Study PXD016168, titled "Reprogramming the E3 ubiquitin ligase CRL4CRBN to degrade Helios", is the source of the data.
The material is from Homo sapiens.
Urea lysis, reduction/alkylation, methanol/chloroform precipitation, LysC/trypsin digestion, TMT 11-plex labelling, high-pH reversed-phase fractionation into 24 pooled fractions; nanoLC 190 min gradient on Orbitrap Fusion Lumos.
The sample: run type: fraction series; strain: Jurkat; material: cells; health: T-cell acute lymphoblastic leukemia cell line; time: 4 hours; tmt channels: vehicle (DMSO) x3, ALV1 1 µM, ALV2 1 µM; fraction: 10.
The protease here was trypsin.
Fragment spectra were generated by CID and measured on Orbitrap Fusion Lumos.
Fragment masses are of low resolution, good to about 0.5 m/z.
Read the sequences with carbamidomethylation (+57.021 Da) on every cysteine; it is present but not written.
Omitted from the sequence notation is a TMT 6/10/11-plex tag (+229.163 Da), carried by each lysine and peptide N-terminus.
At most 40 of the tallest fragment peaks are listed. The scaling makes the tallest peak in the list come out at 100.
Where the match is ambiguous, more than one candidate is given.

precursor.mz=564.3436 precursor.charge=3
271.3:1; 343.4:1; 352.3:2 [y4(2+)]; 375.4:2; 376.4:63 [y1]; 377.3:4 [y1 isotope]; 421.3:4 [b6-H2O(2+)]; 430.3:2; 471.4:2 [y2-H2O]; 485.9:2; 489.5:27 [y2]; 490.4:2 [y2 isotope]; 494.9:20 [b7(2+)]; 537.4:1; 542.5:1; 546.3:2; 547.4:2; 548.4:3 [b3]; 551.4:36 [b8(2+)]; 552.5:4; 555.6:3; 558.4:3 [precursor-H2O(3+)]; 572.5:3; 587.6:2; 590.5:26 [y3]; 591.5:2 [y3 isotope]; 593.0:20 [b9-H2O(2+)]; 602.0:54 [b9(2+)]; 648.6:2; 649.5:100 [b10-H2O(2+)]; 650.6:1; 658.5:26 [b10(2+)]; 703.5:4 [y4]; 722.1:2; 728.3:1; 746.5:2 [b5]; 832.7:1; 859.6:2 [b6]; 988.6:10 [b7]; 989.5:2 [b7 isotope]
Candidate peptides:
1) GNFPTLEITLK	almost certain, 99%
Elemental formula: C73[13C]8H133N15[15N]2O21; Intensity explained: 92%; Source protein: Terminal nucleotidyltransferase 5C (TENT5C, Q5VWP2); Protein's organism: Homo sapiens